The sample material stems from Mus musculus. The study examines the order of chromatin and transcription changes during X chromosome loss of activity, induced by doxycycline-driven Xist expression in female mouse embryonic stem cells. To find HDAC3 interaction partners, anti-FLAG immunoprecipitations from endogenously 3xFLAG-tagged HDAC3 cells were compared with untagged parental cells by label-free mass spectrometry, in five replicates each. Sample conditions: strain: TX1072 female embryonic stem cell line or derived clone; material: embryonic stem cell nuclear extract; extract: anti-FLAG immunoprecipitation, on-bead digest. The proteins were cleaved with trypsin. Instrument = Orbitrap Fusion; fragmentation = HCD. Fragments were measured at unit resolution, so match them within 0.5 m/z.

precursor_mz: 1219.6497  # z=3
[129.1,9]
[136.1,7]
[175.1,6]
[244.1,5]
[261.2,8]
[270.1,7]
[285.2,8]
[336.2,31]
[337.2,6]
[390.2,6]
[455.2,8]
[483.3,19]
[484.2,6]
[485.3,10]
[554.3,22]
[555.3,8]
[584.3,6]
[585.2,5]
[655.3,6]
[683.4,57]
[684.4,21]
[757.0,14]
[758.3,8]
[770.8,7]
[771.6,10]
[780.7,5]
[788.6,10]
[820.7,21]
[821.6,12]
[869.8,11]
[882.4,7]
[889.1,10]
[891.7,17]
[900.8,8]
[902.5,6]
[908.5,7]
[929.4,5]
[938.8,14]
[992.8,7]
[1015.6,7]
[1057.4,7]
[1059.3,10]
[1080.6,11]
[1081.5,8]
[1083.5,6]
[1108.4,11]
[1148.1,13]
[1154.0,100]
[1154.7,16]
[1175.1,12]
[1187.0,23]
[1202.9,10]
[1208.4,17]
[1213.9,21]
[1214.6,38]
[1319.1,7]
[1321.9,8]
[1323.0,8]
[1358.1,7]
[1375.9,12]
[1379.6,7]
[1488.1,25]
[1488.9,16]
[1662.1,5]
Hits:
1. VVHFAEPGAGTKDLALGLVPGDRLVEINGQNVENK - 90%
Formula: C161H262N46O51; Calculated mass: 3655.9322 Da; Bond coverage: 16 of 34; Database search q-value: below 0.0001; Protein: Unconventional myosin-XVIIIa (Myo18a, Q9JMH9); Protein positions: 253-287
Explained peaks: y1-H2O at 129.1; y2-NH3 at 244.1; y2 at 261.2; b3 at 336.2; y3 at 390.2; b4 at 483.3; b4+i at 484.2; b5 at 554.3; b5+i at 555.3; b6 at 683.4; b6+i at 684.4; y13^2 at 757.0; y7 at 788.6; b18^2 at 889.1; y16^2 at 891.7; y8 at 902.5; b9 at 908.5; b19-H2O^2 at 929.4; b19^2 at 938.8; y31^3 at 1059.3; y32^3 at 1108.4; y33^3 at 1154.0; y22^2 at 1175.1; y34^3 at 1187.0; p-H2O^3 at 1213.9; b26^2 at 1321.9; y29^2 at 1488.1